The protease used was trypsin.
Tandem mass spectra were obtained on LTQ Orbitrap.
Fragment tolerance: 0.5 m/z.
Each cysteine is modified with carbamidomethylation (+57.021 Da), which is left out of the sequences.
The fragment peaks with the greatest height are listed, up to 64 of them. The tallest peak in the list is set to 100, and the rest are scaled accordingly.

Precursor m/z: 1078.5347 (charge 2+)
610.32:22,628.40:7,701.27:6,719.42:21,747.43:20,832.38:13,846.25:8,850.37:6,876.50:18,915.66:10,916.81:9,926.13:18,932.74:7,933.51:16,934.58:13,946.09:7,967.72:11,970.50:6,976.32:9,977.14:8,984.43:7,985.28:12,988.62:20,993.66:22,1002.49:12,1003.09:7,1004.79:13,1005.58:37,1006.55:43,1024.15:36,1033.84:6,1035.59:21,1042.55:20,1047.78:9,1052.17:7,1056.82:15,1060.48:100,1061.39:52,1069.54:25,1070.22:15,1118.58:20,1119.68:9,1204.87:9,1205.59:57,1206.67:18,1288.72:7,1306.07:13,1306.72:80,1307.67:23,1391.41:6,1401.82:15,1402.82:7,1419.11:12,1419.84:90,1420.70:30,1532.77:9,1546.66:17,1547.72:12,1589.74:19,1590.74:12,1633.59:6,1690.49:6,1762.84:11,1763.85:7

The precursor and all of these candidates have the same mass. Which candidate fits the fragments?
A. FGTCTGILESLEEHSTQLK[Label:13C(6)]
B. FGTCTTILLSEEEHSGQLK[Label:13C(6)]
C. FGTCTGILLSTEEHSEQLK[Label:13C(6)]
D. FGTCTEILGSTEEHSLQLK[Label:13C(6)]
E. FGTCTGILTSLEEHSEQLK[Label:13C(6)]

Choose E, FGTCTGILTSLEEHSEQLK[Label:13C(6)]. Matched b and y ions: 15 for A, 10 for B, 19 for C, 9 for D and 21 for E.

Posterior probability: 99%
Fragment matches: 1419.84 y12; 1306.72 y11; 1205.59 y10; 1005.58 y8; 1420.70 y12 isotope; 1069.54 prec-18^2; 1307.67 y11 isotope; 610.32 y5; 719.42 b7-18; 1118.58 y9; 747.43 y6; 1589.74 y14; 876.50 y7; 926.13 y16^2; 1206.67 y10 isotope; 1546.66 b14; 933.51 b9-18; 1401.82 y12-18; 832.38 b8-18; 1590.74 y14 isotope; 1547.72 b14 isotope; 1002.49 b18^2; 1762.84 b16; 1532.77 y13; 1119.68 y9 isotope; 846.25 y15^2; 1763.85 b16 isotope; 1288.72 y11-18; 946.09 b17^2; 850.37 b8; 1633.59 b15